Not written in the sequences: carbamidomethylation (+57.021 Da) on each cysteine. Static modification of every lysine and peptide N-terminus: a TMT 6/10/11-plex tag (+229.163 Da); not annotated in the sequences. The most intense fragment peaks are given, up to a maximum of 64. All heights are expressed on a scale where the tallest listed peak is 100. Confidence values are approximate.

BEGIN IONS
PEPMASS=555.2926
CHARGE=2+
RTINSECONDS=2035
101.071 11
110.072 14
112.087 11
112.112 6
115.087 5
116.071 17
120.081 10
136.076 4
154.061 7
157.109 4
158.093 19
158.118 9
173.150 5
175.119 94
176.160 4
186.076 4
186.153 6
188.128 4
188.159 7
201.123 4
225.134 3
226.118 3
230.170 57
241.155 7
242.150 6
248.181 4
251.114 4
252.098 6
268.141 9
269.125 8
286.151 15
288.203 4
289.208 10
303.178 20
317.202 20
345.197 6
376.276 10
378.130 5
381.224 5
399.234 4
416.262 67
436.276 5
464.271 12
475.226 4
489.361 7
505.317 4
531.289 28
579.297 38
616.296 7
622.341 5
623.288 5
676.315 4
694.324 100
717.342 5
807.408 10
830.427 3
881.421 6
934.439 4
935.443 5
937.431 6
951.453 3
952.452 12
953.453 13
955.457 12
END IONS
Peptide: SFDDLQR
ID confidence: near certain
Alternatives: nothing close
Calculated monoisotopic mass: 1108.5716 Da
Precursor error: -0.8 ppm
Backbone bonds with an ion: 6 of 6
Source protein: Platelet-derived growth factor subunit B (Pdgfb, P31240)
Precursor neutral mass: 1108.571 Da
Annotated peaks: 694.324 [b4] | 175.119 [y1] | 416.262 [y3] | 230.170 [tag ion] | 579.297 [b3] | 531.289 [y4] | 303.178 [y2] | 317.202 [b1] | 158.093 [y1-NH3] | 286.151 [y2-NH3] | 464.271 [b2] | 112.087 [imm R-NH3] | 101.071 [imm Q] | 289.208 [a1] | 120.081 [imm F] | 807.408 [b5] | 242.150 [LQ internal] | 378.130 [FDD internal] | 436.276 [a2] | 676.315 [b4-H2O] | 157.109 [y1-H2O] | 399.234 [y3-NH3]

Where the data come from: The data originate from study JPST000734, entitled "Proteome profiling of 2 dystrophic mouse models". Sample origin: Mus musculus. Proteolysis was carried out with trypsin. Fragmentation by HCD; spectra measured on Q Exactive.